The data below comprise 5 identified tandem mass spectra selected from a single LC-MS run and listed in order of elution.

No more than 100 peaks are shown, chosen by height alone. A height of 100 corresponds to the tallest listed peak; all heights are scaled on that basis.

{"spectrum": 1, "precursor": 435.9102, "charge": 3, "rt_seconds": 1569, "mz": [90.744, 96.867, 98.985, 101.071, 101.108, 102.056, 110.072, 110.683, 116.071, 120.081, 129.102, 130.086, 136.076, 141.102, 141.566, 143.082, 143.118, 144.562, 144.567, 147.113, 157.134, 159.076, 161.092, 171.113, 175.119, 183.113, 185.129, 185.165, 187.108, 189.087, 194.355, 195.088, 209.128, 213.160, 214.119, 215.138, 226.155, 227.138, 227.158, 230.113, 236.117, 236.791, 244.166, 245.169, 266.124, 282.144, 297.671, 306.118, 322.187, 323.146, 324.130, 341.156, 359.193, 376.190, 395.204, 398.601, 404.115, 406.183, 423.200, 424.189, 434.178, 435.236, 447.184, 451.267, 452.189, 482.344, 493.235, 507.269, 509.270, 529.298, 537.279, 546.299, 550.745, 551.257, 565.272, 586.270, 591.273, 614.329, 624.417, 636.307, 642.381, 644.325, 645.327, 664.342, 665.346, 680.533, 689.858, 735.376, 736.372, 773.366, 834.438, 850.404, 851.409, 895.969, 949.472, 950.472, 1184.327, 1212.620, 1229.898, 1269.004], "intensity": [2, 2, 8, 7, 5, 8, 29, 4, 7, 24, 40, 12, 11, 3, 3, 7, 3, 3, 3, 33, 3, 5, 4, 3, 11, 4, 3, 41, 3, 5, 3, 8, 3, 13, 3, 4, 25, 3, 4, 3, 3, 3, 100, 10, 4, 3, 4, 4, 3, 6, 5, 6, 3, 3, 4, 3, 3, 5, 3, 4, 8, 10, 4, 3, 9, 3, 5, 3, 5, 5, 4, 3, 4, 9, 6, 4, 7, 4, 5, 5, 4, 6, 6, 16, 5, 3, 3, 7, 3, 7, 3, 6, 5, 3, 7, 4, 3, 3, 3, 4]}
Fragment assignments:
mz,ion
147.113,y(1)
244.166,y(2)
359.193,y(3)
529.298,y(5)
642.381,y(6)
213.160,b(2)
664.342,b(6)
129.102,y(1)-H2O
130.086,y(1)-NH3
226.155,y(2)-H2O
227.138,y(2)-NH3
185.165,a(2)
306.118,EGH-H2O internal
323.146,GHQ internal
324.130,EGH internal
423.200,VEGH internal
452.189,EGHQ internal
101.071,immonium Q
101.108,immonium K
102.056,immonium E
110.072,immonium H
227.158,y(2)-H2O isotope
245.169,y(2) isotope
665.346,b(6) isotope
Plausible peptides:
- IVEGHQIAVDPK | confident, 99%
Elemental formula: C58H96N16O18 | Mass error: -0.1 ppm | Backbone bonds with an ion: 6 of 11

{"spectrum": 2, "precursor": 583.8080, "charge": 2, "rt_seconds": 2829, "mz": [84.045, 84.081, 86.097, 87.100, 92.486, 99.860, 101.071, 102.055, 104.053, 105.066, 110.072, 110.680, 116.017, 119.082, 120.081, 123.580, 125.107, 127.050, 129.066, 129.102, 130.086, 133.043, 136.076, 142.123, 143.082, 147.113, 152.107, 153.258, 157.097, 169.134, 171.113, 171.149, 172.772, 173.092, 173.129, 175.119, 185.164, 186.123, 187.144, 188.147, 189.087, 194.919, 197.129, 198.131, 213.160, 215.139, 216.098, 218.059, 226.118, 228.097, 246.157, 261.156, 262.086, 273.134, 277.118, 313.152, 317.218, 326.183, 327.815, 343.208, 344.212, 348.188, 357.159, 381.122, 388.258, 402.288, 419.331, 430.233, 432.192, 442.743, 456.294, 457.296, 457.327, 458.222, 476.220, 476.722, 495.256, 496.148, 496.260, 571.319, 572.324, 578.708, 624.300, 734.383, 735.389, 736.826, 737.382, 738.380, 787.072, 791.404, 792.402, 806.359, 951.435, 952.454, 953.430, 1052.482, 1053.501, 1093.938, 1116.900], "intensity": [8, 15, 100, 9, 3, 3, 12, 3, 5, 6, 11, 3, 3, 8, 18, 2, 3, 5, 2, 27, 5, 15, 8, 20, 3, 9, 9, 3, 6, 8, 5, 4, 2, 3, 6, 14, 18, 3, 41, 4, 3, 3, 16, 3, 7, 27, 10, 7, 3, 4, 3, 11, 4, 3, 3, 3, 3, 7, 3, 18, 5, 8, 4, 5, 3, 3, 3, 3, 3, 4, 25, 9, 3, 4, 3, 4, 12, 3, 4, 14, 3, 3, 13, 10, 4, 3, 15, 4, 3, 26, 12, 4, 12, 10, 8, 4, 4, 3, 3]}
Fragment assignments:
mz,ion
147.113,y(1)
261.156,y(2)
348.188,y(3)
495.256,y(4)
624.300,y(5)
737.382,y(6)
215.139,b(2)
430.233,b(4)
129.102,y(1)-H2O
130.086,y(1)-NH3
197.129,b(2)-H2O
187.144,a(2)
458.222,SQLE internal
84.045,immonium E-H2O
84.081,immonium K-NH3
86.097,immonium L/I
101.071,immonium Q
102.055,immonium E
120.081,immonium F
87.100,immonium L/I isotope
188.147,a(2) isotope
198.131,b(2)-H2O isotope
496.260,y(4) isotope
738.380,y(6) isotope
Plausible peptides:
- LTSQLEFSNK | confident, 99%
Elemental formula: C51H83N13O18 | Mass error: +3.0 ppm | Backbone bonds with an ion: 7 of 9

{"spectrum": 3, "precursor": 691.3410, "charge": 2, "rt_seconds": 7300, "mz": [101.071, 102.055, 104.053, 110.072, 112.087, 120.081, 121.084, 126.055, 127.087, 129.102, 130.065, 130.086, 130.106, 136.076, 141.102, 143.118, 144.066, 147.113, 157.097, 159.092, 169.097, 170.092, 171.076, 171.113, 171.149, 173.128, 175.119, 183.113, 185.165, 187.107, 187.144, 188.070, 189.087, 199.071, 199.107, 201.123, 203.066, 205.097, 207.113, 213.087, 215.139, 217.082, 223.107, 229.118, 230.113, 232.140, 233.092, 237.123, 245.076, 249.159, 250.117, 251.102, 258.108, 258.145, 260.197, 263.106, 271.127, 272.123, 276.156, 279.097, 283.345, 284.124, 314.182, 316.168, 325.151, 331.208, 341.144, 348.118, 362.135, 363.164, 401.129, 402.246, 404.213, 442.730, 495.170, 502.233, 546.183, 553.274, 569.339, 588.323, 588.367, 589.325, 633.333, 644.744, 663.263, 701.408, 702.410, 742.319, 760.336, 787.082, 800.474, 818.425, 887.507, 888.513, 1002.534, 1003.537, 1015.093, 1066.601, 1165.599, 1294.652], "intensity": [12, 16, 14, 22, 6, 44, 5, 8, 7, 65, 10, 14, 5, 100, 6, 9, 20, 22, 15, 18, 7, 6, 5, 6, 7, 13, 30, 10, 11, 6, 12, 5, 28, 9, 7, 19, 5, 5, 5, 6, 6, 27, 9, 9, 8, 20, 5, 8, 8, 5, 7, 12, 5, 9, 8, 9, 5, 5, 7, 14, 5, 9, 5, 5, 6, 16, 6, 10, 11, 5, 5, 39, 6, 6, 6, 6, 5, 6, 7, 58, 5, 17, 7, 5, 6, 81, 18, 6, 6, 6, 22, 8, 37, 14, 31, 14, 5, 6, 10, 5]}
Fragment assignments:
mz,ion
175.119,y(1)
232.140,y(2)
331.208,y(3)
402.246,y(4)
588.323,y(5)
701.408,y(6)
800.474,y(7)
887.507,y(8)
1002.534,y(9)
1165.599,y(10)
217.082,b(2)
495.170,b(4)
314.182,y(3)-NH3
199.071,b(2)-H2O
362.135,b(3)-H2O
663.263,b(6)-H2O
189.087,a(2)
129.102,VG-CO internal
143.118,AV-CO internal
157.097,VG internal
169.097,SV-H2O internal
171.113,AV internal
187.107,SV internal
203.066,DS internal
251.102,YD-CO internal
279.097,YD internal
112.087,immonium R-NH3
136.076,immonium Y
159.092,immonium W
130.106,VG-CO internal isotope
589.325,y(5) isotope
702.410,y(6) isotope
888.513,y(8) isotope
1003.537,y(9) isotope
Plausible peptides:
- DTYDSVLWAVGR | confident, 99%
Elemental formula: C62H92N16O20 | Mass error: +0.0 ppm | Backbone bonds with an ion: 10 of 11

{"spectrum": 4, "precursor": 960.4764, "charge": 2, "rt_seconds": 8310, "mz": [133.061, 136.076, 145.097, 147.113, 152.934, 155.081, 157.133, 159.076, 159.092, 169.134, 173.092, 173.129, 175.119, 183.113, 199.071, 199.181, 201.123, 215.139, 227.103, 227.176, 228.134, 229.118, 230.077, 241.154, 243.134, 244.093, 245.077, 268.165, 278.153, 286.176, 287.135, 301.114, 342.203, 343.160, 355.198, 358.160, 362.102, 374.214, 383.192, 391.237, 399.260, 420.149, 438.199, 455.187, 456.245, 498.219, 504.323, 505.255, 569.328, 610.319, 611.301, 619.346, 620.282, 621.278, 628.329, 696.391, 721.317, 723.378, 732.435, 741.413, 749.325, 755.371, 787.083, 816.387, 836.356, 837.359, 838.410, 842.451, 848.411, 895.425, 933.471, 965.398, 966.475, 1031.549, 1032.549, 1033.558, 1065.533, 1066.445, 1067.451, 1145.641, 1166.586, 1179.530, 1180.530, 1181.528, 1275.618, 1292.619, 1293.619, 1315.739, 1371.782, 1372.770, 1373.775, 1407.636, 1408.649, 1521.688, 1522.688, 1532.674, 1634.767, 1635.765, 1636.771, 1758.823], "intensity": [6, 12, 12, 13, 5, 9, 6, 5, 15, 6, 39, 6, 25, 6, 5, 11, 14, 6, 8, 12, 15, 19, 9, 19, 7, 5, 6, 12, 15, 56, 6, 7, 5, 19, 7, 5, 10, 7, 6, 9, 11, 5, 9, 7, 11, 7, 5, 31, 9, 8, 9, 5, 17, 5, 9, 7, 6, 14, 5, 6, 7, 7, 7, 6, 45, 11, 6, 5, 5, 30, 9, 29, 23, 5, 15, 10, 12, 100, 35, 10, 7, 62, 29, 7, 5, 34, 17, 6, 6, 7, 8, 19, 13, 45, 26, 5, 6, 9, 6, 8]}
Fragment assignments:
mz,ion
175.119,y(1)
374.214,y(3)
505.255,y(4)
620.282,y(5)
749.325,y(6)
836.356,y(7)
965.398,y(8)
1066.445,y(9)
1179.530,y(10)
1292.619,y(11)
1407.636,y(12)
1521.688,y(13)
1634.767,y(14)
173.092,b(2)
286.176,b(3)
399.260,b(4)
628.329,b(6)
741.413,b(7)
155.081,b(2)-H2O
268.165,b(3)-H2O
610.319,b(6)-H2O
611.301,b(6)-NH3
145.097,a(2)
199.181,LL-CO internal
201.123,DL-CO internal
215.139,LT internal
227.176,LL internal
228.134,LN internal
229.118,DL internal
230.077,ND internal
245.077,ED internal
342.203,DLL internal
343.160,LND internal
456.245,LLND internal
837.359,y(7) isotope
1067.451,y(9) isotope
1180.530,y(10) isotope
1181.528,y(10) 2nd isotope
1293.619,y(11) isotope
1408.649,y(12) isotope
1522.688,y(13) isotope
1635.765,y(14) isotope
1636.771,y(14) 2nd isotope
Plausible peptides:
- TALLNDLLTESEDMAQR | confident, 99%
Elemental formula: C79H134N22O31S | Mass error: +4.0 ppm | Backbone bonds with an ion: 14 of 16

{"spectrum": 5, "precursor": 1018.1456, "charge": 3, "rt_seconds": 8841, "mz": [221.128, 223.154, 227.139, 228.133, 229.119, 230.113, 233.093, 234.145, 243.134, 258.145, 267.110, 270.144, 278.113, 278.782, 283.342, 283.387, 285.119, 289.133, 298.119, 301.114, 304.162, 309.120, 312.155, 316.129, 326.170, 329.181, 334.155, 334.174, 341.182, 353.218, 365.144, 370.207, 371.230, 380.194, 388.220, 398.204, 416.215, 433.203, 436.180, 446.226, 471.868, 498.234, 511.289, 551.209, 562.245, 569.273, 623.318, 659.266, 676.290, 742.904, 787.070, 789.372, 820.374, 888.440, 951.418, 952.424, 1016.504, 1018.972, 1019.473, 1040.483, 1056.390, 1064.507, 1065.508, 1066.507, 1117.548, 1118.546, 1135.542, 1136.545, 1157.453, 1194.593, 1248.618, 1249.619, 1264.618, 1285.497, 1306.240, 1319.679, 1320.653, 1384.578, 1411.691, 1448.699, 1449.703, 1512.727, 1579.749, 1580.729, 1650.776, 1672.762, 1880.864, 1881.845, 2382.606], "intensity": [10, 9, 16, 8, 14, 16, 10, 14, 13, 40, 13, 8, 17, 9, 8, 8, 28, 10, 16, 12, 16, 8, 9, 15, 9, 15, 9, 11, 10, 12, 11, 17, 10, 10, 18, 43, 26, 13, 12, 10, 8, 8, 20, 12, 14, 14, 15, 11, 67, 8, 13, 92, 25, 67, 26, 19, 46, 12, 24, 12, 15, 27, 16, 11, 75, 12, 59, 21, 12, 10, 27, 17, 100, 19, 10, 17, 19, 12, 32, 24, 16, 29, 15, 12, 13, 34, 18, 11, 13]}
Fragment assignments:
mz,ion
569.273,y(4)
820.374,y(6)
951.418,y(7)
1064.507,y(8)
1135.542,y(9)
1248.618,y(10)
1319.679,y(11)
1448.699,y(12)
1579.749,y(13)
1650.776,y(14)
1040.483,y(18)++
416.215,b(5)
285.119,b(4)-H2O
398.204,b(5)-H2O
511.289,b(6)-H2O
388.220,a(5)
258.145,SGL internal
301.114,NDA internal
329.181,ASGL internal
371.230,SGLL internal
952.424,y(7) isotope
1065.508,y(8) isotope
1066.507,y(8) 2nd isotope
1136.545,y(9) isotope
1249.619,y(10) isotope
1449.703,y(12) isotope
Plausible peptides:
- SASGLLEWESINDAMEALALMNHYQMK | probable, 90%
Elemental formula: C132H206N34O43S3 | Mass error: +0.3 ppm | Backbone bonds with an ion: 12 of 26

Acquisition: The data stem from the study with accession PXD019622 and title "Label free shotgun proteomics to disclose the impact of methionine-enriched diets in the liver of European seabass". Taxon: Dicentrarchus labrax. Sample details: material: liver; time: 85 days of feeding. Enzymatic digestion was performed using trypsin. The instrument was Q Exactive.